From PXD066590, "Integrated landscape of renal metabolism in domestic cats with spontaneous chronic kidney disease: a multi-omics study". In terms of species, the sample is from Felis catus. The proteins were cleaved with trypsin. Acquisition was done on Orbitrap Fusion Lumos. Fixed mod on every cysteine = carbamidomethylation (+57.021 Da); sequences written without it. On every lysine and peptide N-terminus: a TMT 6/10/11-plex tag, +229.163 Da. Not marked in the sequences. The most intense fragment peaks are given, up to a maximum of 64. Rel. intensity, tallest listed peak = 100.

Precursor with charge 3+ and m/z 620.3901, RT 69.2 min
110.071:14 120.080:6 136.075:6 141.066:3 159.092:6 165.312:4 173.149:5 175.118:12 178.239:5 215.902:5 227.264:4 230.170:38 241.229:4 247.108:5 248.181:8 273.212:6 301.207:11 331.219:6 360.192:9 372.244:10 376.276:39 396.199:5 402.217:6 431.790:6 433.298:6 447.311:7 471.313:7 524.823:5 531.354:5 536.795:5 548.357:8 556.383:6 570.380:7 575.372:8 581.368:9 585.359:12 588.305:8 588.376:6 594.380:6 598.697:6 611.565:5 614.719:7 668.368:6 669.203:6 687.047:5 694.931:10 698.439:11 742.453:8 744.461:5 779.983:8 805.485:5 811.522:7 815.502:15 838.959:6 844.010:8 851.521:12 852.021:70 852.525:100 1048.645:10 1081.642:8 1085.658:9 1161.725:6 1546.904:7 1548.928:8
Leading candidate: AAVNLLGEEKK (high)
Modified residues: only the fixed ones
Molecular formula: C75[13C]12H150N17[15N]3O23
Mass error: -0.6 ppm
Organism: Felis catus
Precursor neutral mass: 1858.148 Da
Residues whose order the peaks leave open: G7-E8, E9-K10
Interpreted peaks: cleaved tag (230.170); a1 (273.212); b1 (301.207); b2 (372.244); y1 (376.276); y3++ (431.790); b3 (471.313); y5++ (524.823); y6++ (581.368); b4 (585.359); precursor-NH3+++ (614.719); y8++ (694.931); b5 (698.439); b10++ (742.453); y9++ (744.461); y10++ (779.983); b6 (811.522); b7-NH3 (851.521); y5 (1048.645); y6 (1161.725)